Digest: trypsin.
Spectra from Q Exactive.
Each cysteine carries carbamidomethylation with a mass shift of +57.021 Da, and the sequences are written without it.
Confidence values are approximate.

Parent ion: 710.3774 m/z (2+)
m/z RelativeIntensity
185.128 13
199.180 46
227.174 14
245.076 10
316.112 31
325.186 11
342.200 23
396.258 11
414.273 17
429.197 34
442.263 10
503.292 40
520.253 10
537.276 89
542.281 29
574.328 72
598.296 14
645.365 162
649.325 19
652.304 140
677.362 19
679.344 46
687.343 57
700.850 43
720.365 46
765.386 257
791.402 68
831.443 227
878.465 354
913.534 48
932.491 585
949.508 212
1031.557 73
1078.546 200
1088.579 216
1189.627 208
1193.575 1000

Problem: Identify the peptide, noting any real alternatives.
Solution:
1. LIDEALLDQYAR | confident, 99%

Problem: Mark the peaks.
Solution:
| m/z | ion |
|---|---|
| 537.276 | y4 |
| 652.304 | y5 +D |
| 765.386 | y6 +L |
| 878.465 | y7 +L |
| 949.508 | y8 +A |
| 1078.546 | y9 +E |
| 1193.575 | y10 +D |
| 227.174 | b2 +LI |
| 342.200 | b3 +D |
| 542.281 | b5 +EA |
| 520.253 | y4-NH3 |
| 199.180 | a2 |
| 185.128 | int. AL |
| 245.076 | int. DE |
| 316.112 | int. DEA |
| 429.197 | int. IDEA |

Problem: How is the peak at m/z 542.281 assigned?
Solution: The peak at m/z 542.281 is the ion b5, which here means the first 5 residues (LIDEA), charge 1+.